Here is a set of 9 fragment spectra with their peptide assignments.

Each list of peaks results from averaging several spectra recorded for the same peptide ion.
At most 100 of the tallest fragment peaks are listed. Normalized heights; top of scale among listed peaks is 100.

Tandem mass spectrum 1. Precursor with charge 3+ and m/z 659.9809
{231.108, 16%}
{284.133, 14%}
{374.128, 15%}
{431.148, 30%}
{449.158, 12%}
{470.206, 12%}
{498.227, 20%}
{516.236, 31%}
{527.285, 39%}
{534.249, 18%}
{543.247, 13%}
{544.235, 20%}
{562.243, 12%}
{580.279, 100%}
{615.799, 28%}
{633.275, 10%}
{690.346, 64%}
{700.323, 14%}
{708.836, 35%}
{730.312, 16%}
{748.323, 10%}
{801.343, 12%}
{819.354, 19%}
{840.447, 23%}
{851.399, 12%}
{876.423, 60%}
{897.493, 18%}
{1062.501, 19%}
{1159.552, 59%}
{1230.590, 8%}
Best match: EFDGIWAPWWYGSVHK
Confidence: confident, 99%
Other contenders: none
Calculated mass: 1976.9210 Da
Fragment annotation: int. PW (284.133); b3-H2O (374.128); b4-H2O (431.148); b4 (449.158); int. PWW (470.206); y5 (527.285); a5 (534.249); b5-H2O (544.235); b5 (562.243); y9^2 (580.279); y10^2 (615.799); int. PWWY (633.275); y6 (690.346); y11-NH3^2 (700.323); y11^2 (708.836); b6-H2O (730.312); b6 (748.323); b7-H2O (801.343); b7 (819.354); y14^2 (851.399); y7 (876.423); y8 (1062.501); y9 (1159.552); y10 (1230.590)

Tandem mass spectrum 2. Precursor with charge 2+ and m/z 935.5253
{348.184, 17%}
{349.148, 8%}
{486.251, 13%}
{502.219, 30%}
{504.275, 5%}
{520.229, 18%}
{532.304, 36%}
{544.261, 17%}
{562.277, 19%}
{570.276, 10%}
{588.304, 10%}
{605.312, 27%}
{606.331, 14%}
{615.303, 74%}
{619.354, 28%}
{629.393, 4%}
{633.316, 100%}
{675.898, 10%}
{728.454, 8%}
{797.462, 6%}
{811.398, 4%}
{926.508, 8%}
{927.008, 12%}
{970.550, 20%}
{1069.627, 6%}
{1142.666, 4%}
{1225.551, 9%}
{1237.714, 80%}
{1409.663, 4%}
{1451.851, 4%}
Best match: FEAATLPAVQNVQAALVK
Confidence: fairly confident, 90%
Other contenders: none
Calculated mass: 1869.0360 Da
Fragment annotation: b5-H2O (502.219); b5 (520.229); a6 (605.312); b6-H2O (615.303); y12^2 (619.354); y6 (629.393); b6 (633.316); y13^2 (675.898); y7 (728.454); y16^2 (797.462); prec-H2O^2 (926.508); prec-NH3^2 (927.008); y9 (970.550); y10 (1069.627); y12 (1237.714); y14 (1451.851)

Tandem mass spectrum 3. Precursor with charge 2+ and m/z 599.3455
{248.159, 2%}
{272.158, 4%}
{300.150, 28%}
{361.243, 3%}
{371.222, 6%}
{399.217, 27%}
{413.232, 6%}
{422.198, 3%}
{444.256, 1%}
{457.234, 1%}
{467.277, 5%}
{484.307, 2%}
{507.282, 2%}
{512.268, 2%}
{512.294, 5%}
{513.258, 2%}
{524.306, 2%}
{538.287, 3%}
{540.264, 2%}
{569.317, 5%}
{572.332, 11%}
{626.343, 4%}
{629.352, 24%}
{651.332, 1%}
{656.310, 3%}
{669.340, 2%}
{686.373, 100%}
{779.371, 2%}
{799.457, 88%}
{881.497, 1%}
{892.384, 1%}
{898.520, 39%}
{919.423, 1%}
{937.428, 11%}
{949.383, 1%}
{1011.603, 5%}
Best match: GEIVIGGPNITK
Confidence: confident, 99%
Other contenders: none
Calculated mass: 1196.6765 Da
Fragment annotation: y2 (248.159); a3 (272.158); b3 (300.150); y3 (361.243); a4 (371.222); b4 (399.217); a5 (484.307); b5 (512.294); b6 (569.317); y5 (572.332); b7 (626.343); y6 (629.352); y7-NH3 (669.340); y7 (686.373); y8 (799.457); y9-NH3 (881.497); y9 (898.520); y10 (1011.603)

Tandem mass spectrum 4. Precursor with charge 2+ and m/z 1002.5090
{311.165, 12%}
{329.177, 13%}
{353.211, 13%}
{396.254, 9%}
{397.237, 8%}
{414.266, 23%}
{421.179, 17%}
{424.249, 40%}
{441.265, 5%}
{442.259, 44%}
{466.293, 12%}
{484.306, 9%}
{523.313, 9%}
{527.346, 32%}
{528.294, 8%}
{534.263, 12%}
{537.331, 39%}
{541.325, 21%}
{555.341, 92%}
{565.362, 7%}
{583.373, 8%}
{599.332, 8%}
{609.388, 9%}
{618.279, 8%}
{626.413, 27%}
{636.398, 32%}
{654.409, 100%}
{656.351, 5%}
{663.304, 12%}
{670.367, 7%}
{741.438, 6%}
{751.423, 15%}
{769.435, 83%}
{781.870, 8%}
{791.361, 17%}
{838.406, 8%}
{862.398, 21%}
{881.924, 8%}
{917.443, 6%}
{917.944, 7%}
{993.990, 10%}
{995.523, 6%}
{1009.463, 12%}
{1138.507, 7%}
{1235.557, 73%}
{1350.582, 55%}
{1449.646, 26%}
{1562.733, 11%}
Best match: GLASLLVDPEFAQEIMDR
Confidence: confident, 99%
Other contenders: none
Calculated mass: 2003.0034 Da
Fragment annotation: b4-H2O (311.165); b4 (329.177); a5 (414.266); y3 (421.179); b5-H2O (424.249); int. LLVD (441.265); b5 (442.259); a6 (527.346); y4 (534.263); b6-H2O (537.331); b6 (555.341); y10^2 (618.279); a7 (626.413); b7-H2O (636.398); b7 (654.409); y5 (663.304); a8 (741.438); b8-H2O (751.423); b8 (769.435); y13^2 (781.870); y6 (791.361); y14^2 (838.406); y7 (862.398); y15^2 (881.924); y16^2 (917.443); y16^2 iso1 (917.944); prec-NH3^2 (993.990); b10 (995.523); y8 (1009.463); y9 (1138.507); y10 (1235.557); y11 (1350.582); y12 (1449.646); y13 (1562.733)

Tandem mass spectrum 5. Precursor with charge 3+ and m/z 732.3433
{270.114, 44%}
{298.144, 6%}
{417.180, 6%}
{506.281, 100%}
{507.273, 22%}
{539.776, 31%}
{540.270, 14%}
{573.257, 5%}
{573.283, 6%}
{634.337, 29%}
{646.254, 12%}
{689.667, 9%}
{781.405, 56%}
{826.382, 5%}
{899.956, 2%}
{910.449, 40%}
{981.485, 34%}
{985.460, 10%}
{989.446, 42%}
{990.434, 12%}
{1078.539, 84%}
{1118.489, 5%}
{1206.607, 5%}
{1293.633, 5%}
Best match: GAPGDFGGDKSGAPAEFQPSFR
Confidence: fairly confident, 90%
Other contenders: none
Calculated mass: 2194.0079 Da
Fragment annotation: int. PGD (270.114); int. PAE (298.144); int. PGDF (417.180); y4 (506.281); y9^2 (539.776); y9^2 iso1 (540.270); y5 (634.337); y20^3 (689.667); y6 (781.405); y7 (910.449); y8 (981.485); y19^2 (985.460); b11 (989.446); b11 iso1 (990.434); y9 (1078.539); y11 (1206.607); y12 (1293.633)

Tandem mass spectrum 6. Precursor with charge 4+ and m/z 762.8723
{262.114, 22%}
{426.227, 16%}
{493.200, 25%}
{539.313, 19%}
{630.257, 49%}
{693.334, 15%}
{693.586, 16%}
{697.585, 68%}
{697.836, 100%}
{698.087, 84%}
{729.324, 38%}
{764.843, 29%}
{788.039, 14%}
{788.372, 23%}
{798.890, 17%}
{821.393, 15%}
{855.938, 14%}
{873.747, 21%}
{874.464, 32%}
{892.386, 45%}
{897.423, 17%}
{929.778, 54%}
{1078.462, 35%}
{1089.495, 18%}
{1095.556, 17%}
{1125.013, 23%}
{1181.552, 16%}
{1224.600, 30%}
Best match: FNPAGTVIASGSHDKDIFLWYVHGEC(+57.02)K
Confidence: fairly confident, 90%
Other contenders: none
Calculated mass: 3047.4600 Da
Fragment annotation: b2 (262.114); int. PAGTV (426.227); y4 (493.200); int. PAGTVI (539.313); y5 (630.257); y25^4 (697.585); y25^4 iso1 (697.836); y25^4 iso2 (698.087); y6 (729.324); y20^3 (788.039); y20^3 iso1 (788.372); y23^3 (873.747); y7 (892.386); y24^3 (897.423); y25^3 (929.778); y8 (1078.462); y18^2 (1089.495); y19^2 (1125.013); y20^2 (1181.552)

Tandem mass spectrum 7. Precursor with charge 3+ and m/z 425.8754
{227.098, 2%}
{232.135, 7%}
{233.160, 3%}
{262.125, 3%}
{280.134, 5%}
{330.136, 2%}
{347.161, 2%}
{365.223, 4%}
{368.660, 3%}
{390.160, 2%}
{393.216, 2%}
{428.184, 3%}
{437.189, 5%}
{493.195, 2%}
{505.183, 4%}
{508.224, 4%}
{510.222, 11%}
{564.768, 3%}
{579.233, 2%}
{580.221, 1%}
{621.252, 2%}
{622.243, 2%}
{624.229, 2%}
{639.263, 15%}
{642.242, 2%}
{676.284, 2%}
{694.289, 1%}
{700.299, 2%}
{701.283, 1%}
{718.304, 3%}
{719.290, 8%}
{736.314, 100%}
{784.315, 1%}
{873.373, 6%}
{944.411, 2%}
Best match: FLAAHPEYDGR
Confidence: confident, 99%
Other contenders: none
Calculated mass: 1274.6044 Da
Fragment annotation: int. PE (227.098); y2 (232.135); a2 (233.160); int. AAH (280.134); y3-NH3 (330.136); y3 (347.161); y6^2 (368.660); int. PEY (390.160); int. LAAH (393.216); y7-H2O^2 (428.184); y7^2 (437.189); y4-NH3 (493.195); int. PEYD (505.183); y9^2 (508.224); y4 (510.222); y10^2 (564.768); y5-H2O (621.252); y5-NH3 (622.243); y5 (639.263); y6-H2O (718.304); y6-NH3 (719.290); y6 (736.314); y7 (873.373); y8 (944.411)

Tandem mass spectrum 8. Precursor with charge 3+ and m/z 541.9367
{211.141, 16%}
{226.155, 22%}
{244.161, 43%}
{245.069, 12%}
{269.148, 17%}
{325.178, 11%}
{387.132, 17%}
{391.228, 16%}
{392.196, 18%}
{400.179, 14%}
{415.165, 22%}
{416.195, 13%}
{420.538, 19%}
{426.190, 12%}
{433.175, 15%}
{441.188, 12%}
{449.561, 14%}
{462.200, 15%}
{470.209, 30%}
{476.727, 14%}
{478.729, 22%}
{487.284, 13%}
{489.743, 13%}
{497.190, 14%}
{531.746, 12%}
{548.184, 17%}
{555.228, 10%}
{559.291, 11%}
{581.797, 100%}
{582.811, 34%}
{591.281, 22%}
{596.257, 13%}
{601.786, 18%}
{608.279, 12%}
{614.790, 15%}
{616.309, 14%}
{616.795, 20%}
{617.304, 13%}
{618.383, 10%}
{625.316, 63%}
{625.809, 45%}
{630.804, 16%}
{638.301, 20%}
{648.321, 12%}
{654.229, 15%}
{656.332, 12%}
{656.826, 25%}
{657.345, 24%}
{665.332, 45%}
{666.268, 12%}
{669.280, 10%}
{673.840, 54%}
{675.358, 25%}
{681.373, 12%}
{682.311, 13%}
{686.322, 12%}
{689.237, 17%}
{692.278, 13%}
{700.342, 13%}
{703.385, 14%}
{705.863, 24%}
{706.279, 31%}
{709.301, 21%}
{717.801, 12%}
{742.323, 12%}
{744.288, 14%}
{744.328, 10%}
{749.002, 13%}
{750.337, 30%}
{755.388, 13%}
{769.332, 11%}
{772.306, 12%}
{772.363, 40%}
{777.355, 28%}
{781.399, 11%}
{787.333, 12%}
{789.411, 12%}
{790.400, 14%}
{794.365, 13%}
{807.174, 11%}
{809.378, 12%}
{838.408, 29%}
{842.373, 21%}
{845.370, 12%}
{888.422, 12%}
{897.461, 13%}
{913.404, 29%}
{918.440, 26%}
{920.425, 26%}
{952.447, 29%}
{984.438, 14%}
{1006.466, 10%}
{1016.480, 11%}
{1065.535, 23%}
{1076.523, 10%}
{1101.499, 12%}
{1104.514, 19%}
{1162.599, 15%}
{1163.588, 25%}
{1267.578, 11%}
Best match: GGYPSPLNYHFFPK
Confidence: confident, 99%
Other contenders: none
Calculated mass: 1622.7882 Da
Fragment annotation: y2-H2O (226.155); y2 (244.161); int. PLN (325.178); y3 (391.228); int. FFP (392.196); int. NYH (415.165); y11^3 (449.561); b5 (462.200); y7^2 (476.727); y9^2 (581.797); b11-H2O^2 (608.279); y10-H2O^2 (616.309); y10-NH3^2 (616.795); b11^2 (617.304); y10^2 (625.316); y10^2 iso1 (625.809); y11-NH3^2 (665.332); y11^2 (673.840); y5 (675.358); b12-NH3^2 (682.311); y12^2 (755.388); b8-NH3 (769.332); int. PLNYHF (772.363); y6 (838.408); y7 (952.447); y8 (1065.535); y9 (1162.599)

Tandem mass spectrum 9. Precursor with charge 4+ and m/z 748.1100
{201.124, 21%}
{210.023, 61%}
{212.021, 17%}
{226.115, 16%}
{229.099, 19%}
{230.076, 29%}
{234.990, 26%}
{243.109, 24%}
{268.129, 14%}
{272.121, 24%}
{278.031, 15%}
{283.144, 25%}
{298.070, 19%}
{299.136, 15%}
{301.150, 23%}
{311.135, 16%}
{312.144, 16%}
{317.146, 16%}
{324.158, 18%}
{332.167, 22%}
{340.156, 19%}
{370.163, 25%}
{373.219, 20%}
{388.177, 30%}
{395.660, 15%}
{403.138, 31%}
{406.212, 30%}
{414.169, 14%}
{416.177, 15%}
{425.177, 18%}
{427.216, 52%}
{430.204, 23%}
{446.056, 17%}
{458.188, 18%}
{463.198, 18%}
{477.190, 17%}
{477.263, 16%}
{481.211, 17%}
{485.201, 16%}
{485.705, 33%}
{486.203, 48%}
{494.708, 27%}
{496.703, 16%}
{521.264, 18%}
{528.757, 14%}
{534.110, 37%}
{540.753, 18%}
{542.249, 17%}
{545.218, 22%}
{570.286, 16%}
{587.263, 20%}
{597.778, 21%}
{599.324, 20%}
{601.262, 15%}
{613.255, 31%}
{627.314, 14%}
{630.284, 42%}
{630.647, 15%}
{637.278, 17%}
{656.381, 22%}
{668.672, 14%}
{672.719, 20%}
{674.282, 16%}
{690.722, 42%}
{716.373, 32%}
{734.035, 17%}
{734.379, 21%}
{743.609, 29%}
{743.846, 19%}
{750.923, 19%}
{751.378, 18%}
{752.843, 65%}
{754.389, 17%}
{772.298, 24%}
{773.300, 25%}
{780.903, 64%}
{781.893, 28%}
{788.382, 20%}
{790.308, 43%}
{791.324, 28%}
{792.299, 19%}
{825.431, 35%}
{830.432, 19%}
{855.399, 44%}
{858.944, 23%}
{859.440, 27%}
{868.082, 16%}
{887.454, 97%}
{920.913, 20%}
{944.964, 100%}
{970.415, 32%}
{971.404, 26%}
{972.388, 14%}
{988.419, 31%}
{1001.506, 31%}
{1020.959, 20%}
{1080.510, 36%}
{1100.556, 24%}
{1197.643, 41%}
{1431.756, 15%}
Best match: GTGTANQC(+57.02)PTIDGGVESFPFKAGKYQMK
Confidence: confident, 99%
Other contenders: none
Calculated mass: 2988.4110 Da
Fragment annotation: int. DGG (230.076); b4-H2O (299.136); b4 (317.146); b5-H2O (370.163); int. PFK (373.219); b5 (388.177); int. NQC(+57.02) (403.138); y3 (406.212); int. PTID (427.216); y8^2 (477.263); b6-NH3 (485.201); y10^2 (599.324); b7-NH3 (613.255); b7 (630.284); y12^2 (716.373); y20^3 (734.035); y20^3 iso1 (734.379); prec-H2O^4 (743.609); prec-NH3^4 (743.846); y6 (754.389); b8-H2O (772.298); b8-NH3 (773.300); y13^2 (780.903); b8 (790.308); b8 iso1 (791.324); y7 (825.431); y14^2 (830.432); y15^2 (858.944); y15^2 iso1 (859.440); y23^3 (868.082); y16^2 (887.454); y17^2 (944.964); b10-H2O (970.415); b10-NH3 (971.404); b10 (988.419); y18^2 (1001.506); y10 (1197.643); y12 (1431.756)

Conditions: The biological material was derived from Zea mays. The spectra were recorded with CID fragmentation.